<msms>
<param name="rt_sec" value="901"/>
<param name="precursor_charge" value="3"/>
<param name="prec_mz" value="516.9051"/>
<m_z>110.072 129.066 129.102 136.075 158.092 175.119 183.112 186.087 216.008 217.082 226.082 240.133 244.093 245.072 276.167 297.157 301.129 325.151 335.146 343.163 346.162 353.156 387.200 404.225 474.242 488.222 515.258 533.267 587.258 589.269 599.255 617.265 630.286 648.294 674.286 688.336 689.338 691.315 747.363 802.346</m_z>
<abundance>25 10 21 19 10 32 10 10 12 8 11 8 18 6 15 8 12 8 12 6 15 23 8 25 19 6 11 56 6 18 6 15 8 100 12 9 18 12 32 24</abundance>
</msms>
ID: SQHYTGQVDEQTR (confidence 99%)
Elemental formula: C63H97N21O25; Theoretical neutral mass: 1547.6964 Da; Precursor mass error: -1.9 ppm; Share of listed intensity explained: 67%; Backbone bonds with an ion: 9 of 12; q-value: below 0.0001; Protein: Expressed conserved protein (EmuJ_000573000, A0A068Y567); Location: 3216-3228; Organism: Echinococcus multilocularis; Measured neutral mass: 1547.693 Da; Order taken from the database: S1-H3, Y4-T5
Explained peaks: 110.072 is imm H | 136.075 is imm Y | 158.092 is y1-NH3 | 175.119 is y1 | 186.087 is internal GQ | 276.167 is y2 | 301.129 is internal HY | 335.146 is b3-H2O | 353.156 is b3 | 387.200 is y3-NH3 | 404.225 is y3 | 515.258 is y4-H2O | 533.267 is y4 | 599.255 is b5-H2O | 617.265 is b5 | 630.286 is y5-H2O | 648.294 is y5 | 674.286 is b6 | 747.363 is y6 | 802.346 is b7
Probably mixed in: ENVVDGGAGGR (2+), giving 244.093 is b2 | 343.163 is b3 | 474.242 is y6 | 589.269 is y7 | 688.336 is y8

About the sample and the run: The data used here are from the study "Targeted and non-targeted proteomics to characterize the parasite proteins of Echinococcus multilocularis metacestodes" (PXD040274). The origin of the sample is Echinococcus multilocularis. Experimental condition: material: metacestode vesicle tissue; method: nanoLC C18, Q Exactive, data-dependent label-free. Digestion: trypsin. For these spectra the fragmentation method was HCD.